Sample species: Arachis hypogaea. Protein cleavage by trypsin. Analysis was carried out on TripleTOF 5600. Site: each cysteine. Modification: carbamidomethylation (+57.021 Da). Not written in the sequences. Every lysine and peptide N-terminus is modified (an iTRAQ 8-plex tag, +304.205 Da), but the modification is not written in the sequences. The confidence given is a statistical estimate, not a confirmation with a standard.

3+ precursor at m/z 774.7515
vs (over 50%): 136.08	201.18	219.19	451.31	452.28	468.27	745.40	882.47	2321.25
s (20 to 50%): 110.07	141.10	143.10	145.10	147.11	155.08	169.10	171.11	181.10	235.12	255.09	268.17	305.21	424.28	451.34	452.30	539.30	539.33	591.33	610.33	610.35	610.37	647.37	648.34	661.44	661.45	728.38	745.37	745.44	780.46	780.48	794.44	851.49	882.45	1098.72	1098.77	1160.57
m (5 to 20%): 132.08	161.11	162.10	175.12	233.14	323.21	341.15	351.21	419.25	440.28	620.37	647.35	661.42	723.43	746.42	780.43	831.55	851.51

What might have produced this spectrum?
- YAALGAPTLYDHPGPVYGR	99%

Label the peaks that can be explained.
y7 = 745.40; b1 = 468.27; immonium Y = 136.08; b6 = 851.49; immonium H = 110.07; b3 = 610.35; y8 = 882.45; y5 = 591.33; y7-NH3 = 728.38; y6 = 648.34; b5 = 780.46; y10 = 1160.57; b4 = 723.43; a1 = 440.28; y1 = 175.12

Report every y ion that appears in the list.
y1, y5, y6, y7, y8 and y10.

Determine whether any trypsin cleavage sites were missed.
Missed sites: 0.